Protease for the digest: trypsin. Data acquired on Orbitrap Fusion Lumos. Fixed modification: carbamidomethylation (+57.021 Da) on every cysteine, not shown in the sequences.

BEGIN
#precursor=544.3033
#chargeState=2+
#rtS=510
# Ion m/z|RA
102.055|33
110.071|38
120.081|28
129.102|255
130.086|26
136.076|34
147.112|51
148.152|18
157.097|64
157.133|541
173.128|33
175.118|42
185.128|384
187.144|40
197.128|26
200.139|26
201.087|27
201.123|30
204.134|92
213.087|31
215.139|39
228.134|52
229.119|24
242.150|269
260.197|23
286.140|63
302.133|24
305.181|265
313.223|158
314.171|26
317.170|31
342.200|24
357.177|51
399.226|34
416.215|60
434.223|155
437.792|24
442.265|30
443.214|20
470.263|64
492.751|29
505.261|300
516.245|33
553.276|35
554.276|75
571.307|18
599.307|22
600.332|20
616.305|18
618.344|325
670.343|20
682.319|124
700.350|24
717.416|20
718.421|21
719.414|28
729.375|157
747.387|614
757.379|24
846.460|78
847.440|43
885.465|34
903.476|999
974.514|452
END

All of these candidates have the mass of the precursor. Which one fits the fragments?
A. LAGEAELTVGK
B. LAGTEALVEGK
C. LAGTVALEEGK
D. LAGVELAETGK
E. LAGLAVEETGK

Best fit: D
Ion types: b and y; matched: 8 for A, 7 for B, 8 for C, 13 for D and 9 for E.

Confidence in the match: 0.99
Annotation:
- 102.06: imm E
- 129.10: y1-H2O
- 130.09: y1-NH3
- 147.11: y1
- 157.10: int(GV)
- 157.13: a2
- 185.13: b2
- 201.09: int(AE)
- 201.12: int(VE-CO)
- 204.13: y2
- 228.13: int(AGV)
- 229.12: int(VE)
- 242.15: b3
- 286.14: int(GVE)
- 302.13: int(AET)
- 305.18: y3
- 314.17: int(ELA)
- 342.20: int(VEL)
- 357.18: int(AGVE)
- 399.23: int(GVEL)
- 416.22: y4-H2O
- 434.22: y4
- 442.27: a5
- 443.21: int(ELAE)
- 470.26: b5
- 505.26: y5
- 600.33: y6-H2O
- 618.34: y6
- 729.38: y7-H2O
- 747.39: y7
- 846.46: y8
- 885.47: y9-H2O
- 903.48: y9
- 974.51: y10